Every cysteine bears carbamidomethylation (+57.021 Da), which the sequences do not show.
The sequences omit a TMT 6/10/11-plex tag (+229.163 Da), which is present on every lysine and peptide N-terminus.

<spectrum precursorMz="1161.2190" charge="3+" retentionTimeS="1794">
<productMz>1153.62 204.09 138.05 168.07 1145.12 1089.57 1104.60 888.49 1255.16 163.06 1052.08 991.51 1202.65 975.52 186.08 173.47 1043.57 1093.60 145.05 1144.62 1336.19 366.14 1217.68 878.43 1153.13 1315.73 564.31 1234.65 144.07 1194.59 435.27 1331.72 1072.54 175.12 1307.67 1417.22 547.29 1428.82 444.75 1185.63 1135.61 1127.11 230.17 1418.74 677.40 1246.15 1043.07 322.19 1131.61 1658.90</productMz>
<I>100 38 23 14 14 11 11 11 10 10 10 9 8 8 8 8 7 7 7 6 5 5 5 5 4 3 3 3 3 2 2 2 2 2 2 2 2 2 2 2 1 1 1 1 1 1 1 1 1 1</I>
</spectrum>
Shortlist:
  N[+1378.4757]TTELILNSPNIEIFR | fairly high
Error: +0.6 ppm | Share of listed intensity explained: 72% | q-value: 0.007 | From protein: Tyrosinase copper-binding domain-containing protein (CTHT_0018720, G0S2W4) | Position in protein: 252-267 | Organism: Chaetomium thermophilum
Fragment matches:
138.05 → HexNAc fragment oxonium
144.07 → HexNAc fragment oxonium
168.07 → HexNAc-2H2O oxonium
175.12 → y1
186.08 → HexNAc-H2O oxonium
204.09 → HexNAc oxonium
230.17 → whole tag
322.19 → y2
366.14 → HexHexNAc oxonium
435.27 → y3
444.75 → y7^2
547.29 → y4-17
564.31 → y4
677.40 → y5
888.49 → y7
975.52 → y8
1052.08 → Y0^2
1072.54 → y9-17
1089.57 → y9
1153.62 → Y1^2
1185.63 → y10-17
1202.65 → y10
1255.16 → Y2^2
1315.73 → y11
1336.19 → Y3^2
1417.22 → Y4^2
1428.82 → y12
1658.90 → y14

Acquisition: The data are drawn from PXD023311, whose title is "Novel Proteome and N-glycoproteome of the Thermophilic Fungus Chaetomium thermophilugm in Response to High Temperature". Organism: Thermochaetoides thermophila. Experimental condition: strain: CGMCC 3.17990; material: mycelium; medium: CCM medium; time: 3 days growth; temperature: 30, 50 and 55 °C mixed in one TMT set; fraction: 9. Peptides were produced with trypsin as the protease. Tandem mass spectra were obtained on Q Exactive Plus by means of HCD fragmentation.